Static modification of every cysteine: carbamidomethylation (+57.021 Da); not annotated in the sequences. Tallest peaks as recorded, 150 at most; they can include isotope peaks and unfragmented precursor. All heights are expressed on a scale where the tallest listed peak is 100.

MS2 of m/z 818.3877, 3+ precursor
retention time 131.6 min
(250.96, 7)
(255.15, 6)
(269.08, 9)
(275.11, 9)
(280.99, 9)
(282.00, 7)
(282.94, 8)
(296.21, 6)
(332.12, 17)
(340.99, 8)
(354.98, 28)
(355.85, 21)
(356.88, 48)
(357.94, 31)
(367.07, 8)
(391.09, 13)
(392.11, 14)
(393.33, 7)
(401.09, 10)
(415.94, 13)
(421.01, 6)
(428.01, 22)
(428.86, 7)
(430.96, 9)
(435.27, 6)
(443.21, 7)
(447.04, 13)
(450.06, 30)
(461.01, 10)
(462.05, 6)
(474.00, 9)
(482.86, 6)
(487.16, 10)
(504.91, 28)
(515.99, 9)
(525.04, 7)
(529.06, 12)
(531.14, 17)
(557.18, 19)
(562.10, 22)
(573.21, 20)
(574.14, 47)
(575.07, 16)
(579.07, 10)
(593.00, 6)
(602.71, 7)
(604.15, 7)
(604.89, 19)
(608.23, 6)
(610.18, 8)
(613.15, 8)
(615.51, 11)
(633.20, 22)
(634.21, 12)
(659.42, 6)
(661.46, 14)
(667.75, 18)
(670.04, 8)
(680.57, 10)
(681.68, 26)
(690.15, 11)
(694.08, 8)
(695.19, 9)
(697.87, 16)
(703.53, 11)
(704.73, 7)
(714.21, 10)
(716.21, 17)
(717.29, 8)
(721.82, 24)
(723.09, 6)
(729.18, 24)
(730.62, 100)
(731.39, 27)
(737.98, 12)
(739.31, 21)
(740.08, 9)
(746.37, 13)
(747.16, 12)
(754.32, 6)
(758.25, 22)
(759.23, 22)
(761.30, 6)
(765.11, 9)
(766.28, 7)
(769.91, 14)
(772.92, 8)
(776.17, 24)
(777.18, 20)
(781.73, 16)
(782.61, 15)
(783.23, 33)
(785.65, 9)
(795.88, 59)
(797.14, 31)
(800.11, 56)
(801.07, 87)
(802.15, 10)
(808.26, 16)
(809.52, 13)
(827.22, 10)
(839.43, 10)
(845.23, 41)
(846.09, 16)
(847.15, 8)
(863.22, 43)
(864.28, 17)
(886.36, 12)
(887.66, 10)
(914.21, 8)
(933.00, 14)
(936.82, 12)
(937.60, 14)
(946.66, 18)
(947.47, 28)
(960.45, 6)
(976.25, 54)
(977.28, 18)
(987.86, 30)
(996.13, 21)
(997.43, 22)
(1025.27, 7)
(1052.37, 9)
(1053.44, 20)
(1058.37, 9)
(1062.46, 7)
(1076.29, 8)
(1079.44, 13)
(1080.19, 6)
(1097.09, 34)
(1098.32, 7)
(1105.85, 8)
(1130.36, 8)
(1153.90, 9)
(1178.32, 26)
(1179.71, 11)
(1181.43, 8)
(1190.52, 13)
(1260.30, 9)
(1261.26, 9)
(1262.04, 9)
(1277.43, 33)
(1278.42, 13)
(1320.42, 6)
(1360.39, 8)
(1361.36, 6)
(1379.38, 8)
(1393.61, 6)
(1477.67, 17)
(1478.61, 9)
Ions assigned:
y3 332.12
y4 461.01
y5 562.10
y7 776.17
y8 863.22
y9 976.25
b4 401.09
b7 716.21
b8 845.23
b11 1178.32
b12 1277.43
b14²⁺ 739.31
b15²⁺ 795.88
b16²⁺ 839.43
b21²⁺ 1097.09
b22²⁺ 1153.90
y10-NH3 1058.37
b8-H2O 827.22
b9-H2O 914.21
b19-H2O²⁺ 987.86
b7 isotope 717.29
b8 isotope 846.09
y8 isotope 864.28
y9 isotope 977.28
b12 isotope 1278.42
Best match: GVDESDIESFVVTVLSDVTEANQ (0.99)
Mods: none
Precursor mass error: -3.3 ppm
Matched intensity: 23%
Cleavages seen: 13 of 22
Order not fixed by the main ion series: G1-E4, S5-I7, S9-V11, T13-V14, D17-V18

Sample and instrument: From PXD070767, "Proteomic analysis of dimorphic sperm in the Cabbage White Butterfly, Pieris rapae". Species of origin: Pieris rapae rapae. Sample conditions: health: wild-caught adult male. Proteolysis was carried out with trypsin. Spectra were acquired by CID fragmentation; the instrument was Orbitrap Fusion Lumos. Fragments were measured at unit resolution, so match them within 0.5 m/z.